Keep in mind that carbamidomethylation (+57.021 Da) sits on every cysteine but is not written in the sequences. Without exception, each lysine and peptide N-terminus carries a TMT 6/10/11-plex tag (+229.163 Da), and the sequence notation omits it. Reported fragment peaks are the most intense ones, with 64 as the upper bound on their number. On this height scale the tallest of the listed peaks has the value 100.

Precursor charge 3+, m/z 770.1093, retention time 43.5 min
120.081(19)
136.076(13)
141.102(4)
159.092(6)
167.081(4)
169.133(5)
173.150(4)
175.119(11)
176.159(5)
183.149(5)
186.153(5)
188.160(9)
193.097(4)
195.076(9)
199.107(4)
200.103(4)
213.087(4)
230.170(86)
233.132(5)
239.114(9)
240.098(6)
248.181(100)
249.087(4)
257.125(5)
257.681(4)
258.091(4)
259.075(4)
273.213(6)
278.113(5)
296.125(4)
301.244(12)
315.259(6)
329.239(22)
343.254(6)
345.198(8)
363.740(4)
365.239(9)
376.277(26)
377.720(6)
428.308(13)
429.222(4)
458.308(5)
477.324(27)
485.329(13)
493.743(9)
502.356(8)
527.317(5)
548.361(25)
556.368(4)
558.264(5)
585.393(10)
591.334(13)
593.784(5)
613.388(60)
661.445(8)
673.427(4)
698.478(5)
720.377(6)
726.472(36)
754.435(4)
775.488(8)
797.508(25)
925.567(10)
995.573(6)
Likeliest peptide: VVGQLAQQM(+15.99)IGYNLATK
Assignment confidence: almost certain
Formula: C97[13C]8H176N24[15N]2O29S
Theoretical neutral mass: 2307.3026 Da
Precursor error: +1.5 ppm
Explained intensity: 52%
Measured neutral mass: 2307.306 Da
Matched peaks: y1+ 376.277; y2+ 477.324; y3+ 548.361; y4+ 661.445; y5+ 775.488; y7+ 995.573; b1+ 329.239; b2+ 428.308; b3+ 485.329; b4+ 613.388; b5+ 726.472; b6+ 797.508; b7+ 925.567; a1+ 301.244; a4+ 585.393; a5+ 698.478; Y immonium 136.076; intact tag 230.170

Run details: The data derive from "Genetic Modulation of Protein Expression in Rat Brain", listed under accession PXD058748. The sample is from Rattus norvegicus. The sample: material: whole brain. Digestion of the proteins employed trypsin. Instrument: Orbitrap Fusion; fragmentation: HCD.